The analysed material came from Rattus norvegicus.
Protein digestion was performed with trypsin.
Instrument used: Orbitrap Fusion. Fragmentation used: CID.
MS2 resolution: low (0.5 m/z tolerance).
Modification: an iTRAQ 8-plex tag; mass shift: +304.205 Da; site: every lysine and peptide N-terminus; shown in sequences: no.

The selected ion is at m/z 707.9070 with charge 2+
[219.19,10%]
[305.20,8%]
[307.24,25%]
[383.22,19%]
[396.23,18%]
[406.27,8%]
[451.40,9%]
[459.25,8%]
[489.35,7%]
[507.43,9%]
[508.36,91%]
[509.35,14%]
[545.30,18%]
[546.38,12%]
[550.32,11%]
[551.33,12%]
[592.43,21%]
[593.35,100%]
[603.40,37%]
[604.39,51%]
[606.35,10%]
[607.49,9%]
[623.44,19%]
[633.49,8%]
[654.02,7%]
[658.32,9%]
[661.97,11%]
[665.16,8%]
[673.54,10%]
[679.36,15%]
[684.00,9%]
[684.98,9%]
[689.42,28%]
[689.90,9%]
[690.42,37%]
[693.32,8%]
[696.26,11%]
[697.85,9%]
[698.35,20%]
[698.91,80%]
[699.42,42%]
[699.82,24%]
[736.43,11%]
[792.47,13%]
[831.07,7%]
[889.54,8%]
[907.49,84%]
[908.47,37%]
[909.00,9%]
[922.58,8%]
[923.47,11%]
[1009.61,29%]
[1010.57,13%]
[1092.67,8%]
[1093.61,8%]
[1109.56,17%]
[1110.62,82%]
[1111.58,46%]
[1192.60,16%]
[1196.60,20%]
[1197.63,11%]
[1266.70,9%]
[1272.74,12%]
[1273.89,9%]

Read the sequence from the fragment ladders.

For precursor m/z 707.9070 and charge 2+: neutral mass 1413.799 Da.

With water plus a proton (19.018) as the starting point, the y ladder from the C-terminus reads:
y1 451.40: +432.38 = K(+304.21)
y2 508.36: +56.96 = G
y3 623.44: +115.08 = D
y4 736.43: +112.99 = L/I
y5 922.58: +186.15 = W
y6 1009.61: +87.03 = S
Subtract the last y ion from the whole peptide (MH+): 405.20 = T with the terminal +304.21

b series, read from the N-terminus, beginning at a proton (1.007):
b1 406.27: +405.26 = T with the terminal +304.21
b3 679.36: +273.09 = possibly S + W
b4 792.47: +113.11 = L/I
b5 907.49: +115.02 = D
Subtracting water and the last b ion from MH+: 489.31 = possibly G + K(+304.21)

The matched sequence, TSWLDGK, has a theoretical mass of 1413.808 Da. Note that the steps do not separate L from I.

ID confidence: almost certain, 99%
Matched peaks: y1 451.40 | y2 508.36 | y3 623.44 | y4 736.43 | y5 922.58 | y6 1009.61 | b1 406.27 | b3 679.36 | b4 792.47 | b5 907.49 | y3-NH3 606.35 | b5-H2O 889.54 | precursor-H2O^2+ 698.91 | y2 iso1 509.35 | b5 iso1 908.47 | y6 iso1 1010.57